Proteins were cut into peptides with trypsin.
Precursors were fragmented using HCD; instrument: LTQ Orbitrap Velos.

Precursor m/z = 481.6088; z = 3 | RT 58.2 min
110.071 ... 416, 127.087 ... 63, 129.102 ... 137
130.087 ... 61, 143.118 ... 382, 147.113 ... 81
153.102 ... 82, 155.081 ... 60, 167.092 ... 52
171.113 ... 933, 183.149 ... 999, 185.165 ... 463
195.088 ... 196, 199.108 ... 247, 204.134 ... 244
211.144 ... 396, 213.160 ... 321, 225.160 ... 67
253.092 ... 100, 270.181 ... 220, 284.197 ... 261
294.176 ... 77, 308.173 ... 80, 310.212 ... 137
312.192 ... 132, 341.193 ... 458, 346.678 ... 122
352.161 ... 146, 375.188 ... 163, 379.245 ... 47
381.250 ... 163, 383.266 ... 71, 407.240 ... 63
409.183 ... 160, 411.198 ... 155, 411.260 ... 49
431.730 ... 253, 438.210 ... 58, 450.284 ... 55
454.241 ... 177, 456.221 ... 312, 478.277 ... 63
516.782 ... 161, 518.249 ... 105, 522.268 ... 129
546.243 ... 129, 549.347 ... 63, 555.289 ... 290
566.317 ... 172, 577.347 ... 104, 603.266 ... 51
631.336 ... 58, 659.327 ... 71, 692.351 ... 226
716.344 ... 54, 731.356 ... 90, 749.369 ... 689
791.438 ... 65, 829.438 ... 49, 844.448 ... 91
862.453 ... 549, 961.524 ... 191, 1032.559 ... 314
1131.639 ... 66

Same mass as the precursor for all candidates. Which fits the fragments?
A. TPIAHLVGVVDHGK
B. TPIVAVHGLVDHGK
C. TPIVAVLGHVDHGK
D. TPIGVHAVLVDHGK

Best fit: C

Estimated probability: 0.99
Peaks accounted for:
m/z 110.071: H immonium
m/z 129.102: y1-H2O
m/z 130.087: y1-NH3
m/z 147.113: y1
m/z 167.092: GH-CO internal
m/z 171.113: a2
m/z 183.149: PI-CO internal
m/z 185.165: IV-CO internal
m/z 195.088: GH internal
m/z 199.108: b2
m/z 204.134: y2
m/z 211.144: PI internal
m/z 213.160: IV internal
m/z 253.092: DH internal
m/z 270.181: VAV internal
m/z 284.197: a3
m/z 308.173: LGH internal
m/z 310.212: PIV internal
m/z 312.192: b3
m/z 341.193: y3
m/z 346.678: y6++
m/z 352.161: HVD internal
m/z 375.188: y7++
m/z 381.250: PIVA internal
m/z 383.266: a4
m/z 407.240: VLGH internal
m/z 409.183: GHVD internal
m/z 411.260: b4
m/z 431.730: y8++
m/z 438.210: y4-H2O
m/z 456.221: y4
m/z 516.782: y10++
m/z 555.289: y5
m/z 566.317: y11++
m/z 692.351: y6
m/z 731.356: y7-H2O
m/z 749.369: y7
m/z 844.448: y8-H2O
m/z 862.453: y8
m/z 961.524: y9
m/z 1032.559: y10